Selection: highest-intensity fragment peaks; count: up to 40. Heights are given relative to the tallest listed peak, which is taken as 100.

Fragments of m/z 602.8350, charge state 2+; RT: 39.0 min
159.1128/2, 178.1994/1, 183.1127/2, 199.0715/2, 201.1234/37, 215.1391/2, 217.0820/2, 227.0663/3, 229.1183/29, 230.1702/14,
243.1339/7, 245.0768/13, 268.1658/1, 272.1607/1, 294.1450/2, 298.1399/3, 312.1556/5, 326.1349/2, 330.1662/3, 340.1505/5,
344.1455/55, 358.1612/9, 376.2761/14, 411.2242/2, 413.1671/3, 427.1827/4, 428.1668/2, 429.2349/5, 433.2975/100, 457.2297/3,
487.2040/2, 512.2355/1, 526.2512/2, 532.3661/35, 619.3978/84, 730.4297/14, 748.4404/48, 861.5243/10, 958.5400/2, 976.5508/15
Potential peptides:
- DIDLETAAK[TMT6plex] | likely, 75%
Measured neutral mass: 1203.655 Da
Ions assigned:
| m/z | ion |
|---|---|
| 619.3978 | y4 |
| 344.1455 | b3 |
| 748.4404 | y5 |
| 201.1234 | a2 |
| 229.1183 | b2 |
| 976.5508 | y7 |
| 230.1702 | whole tag |
| 730.4297 | y5-H2O |
| 376.2761 | y1 |
| 861.5243 | y6 |
| 358.1612 | internal DLE |
| 243.1339 | internal LE |
| 429.2349 | a4 |
| 340.1505 | internal DLE-H2O |
| 457.2297 | b4 |
| 958.5400 | y7-H2O |
| 215.1391 | internal LE-CO |
| 326.1349 | b3-H2O |

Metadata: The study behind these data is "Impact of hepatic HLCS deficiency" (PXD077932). The sample was obtained from Mus musculus. Recorded for this sample: run type: fraction series; material: liver; genotype: Hlcs floxed; time: 24 h fasted; tmt mix: eGFP-injected control and iCre-injected Hlcs liver knockout; fraction: 3. The proteins had been digested by trypsin. These are HCD spectra acquired on Orbitrap Fusion Lumos.